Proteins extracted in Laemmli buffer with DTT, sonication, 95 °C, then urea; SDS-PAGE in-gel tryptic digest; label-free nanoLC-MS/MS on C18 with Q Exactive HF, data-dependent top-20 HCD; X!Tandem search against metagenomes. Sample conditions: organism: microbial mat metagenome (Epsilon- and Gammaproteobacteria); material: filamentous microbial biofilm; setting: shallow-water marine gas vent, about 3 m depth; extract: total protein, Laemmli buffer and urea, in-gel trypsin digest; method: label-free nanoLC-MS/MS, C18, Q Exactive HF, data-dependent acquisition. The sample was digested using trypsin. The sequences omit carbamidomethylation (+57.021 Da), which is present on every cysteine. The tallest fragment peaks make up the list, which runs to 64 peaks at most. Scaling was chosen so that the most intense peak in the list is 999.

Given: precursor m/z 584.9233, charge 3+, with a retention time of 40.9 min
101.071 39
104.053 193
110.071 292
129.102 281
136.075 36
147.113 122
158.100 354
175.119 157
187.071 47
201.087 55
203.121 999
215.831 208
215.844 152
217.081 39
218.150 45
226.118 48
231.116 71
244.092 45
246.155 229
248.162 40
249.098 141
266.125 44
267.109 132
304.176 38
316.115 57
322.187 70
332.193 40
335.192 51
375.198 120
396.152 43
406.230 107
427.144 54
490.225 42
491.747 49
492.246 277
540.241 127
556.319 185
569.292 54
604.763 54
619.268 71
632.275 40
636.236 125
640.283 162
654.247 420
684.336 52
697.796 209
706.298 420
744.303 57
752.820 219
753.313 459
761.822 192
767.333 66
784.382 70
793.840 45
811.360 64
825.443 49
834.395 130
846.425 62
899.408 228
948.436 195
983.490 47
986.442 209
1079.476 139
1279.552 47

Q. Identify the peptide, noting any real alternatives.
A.
- MVQDAEMNKSEDEAR: 0.99

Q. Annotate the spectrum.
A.
- a2, 203.121
- y13-NH3²⁺, 753.313
- y6, 706.298
- y2, 246.155
- y13-H2O²⁺, 752.820
- y12²⁺, 697.796
- y8, 948.436
- imm(M), 104.053
- y13²⁺, 761.822
- y11²⁺, 640.283
- y1, 175.119
- y9, 1079.476
- y7, 834.395
- y9²⁺, 540.241
- y3, 375.198
- y5, 619.268
- b2, 231.116
- y14²⁺, 811.360
- int. DAE, 316.115
- int. AE, 201.087
- y10²⁺, 604.763
- y11, 1279.552
- int. DA, 187.071
- int. QD, 244.092
- y4, 490.225
- b11²⁺, 632.275
- imm(Q), 101.071
- int. SE, 217.081

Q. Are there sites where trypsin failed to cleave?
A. Missed sites: 1, after K9.

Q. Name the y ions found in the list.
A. y1, y2, y3, y4, y5, y6, y7, y8, y9, y10, y11, y12, y13 and y14.

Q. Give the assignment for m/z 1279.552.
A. m/z 1279.552 is labelled y11, which refers to the last 11 residues (AEMNKSEDEAR), charge 1+.